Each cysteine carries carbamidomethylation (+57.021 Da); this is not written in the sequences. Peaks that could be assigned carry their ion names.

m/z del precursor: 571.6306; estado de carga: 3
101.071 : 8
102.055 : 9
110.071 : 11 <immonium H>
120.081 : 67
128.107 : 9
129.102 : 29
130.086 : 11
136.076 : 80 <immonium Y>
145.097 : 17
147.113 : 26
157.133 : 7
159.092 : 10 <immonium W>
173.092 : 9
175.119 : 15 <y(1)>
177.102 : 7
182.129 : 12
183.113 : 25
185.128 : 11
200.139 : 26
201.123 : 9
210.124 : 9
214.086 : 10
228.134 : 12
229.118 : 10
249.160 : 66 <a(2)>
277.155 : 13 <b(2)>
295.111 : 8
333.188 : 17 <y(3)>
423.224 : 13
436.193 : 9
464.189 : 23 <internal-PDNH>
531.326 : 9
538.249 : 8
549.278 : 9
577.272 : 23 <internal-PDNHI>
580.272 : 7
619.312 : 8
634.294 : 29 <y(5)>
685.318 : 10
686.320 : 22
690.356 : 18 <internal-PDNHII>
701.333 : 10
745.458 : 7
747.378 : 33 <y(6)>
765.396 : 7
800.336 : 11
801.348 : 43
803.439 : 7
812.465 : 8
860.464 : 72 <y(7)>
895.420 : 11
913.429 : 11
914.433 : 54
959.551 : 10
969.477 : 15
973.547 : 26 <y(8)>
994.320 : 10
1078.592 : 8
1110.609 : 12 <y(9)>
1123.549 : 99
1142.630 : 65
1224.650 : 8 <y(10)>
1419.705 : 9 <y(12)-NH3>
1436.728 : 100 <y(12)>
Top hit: LYPDNHIIIWDSAR
ID confidence: confident, 99%
Monoisotopic mass: 1711.8682 Da
Error: +1.0 ppm
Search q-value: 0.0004
Neutral mass: 1711.870 Da
Residues the ladder does not order: L1-Y2, P3-D4, W10-D11, S12-A13

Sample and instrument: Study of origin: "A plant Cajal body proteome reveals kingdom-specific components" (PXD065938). Material from Nicotiana benthamiana was analysed. Recorded for this sample: material: leaf nuclear fractions and isolated Cajal bodies; extract: fluorescence-activated sorted nuclei and particles, crosslink reversed; method: label-free, Orbitrap Exploris 480, top20 HCD; pooled peak list. Digest: trypsin. These are deconvoluted peaks, so an ion of higher charge, the precursor included, can appear at its 1+ m/z.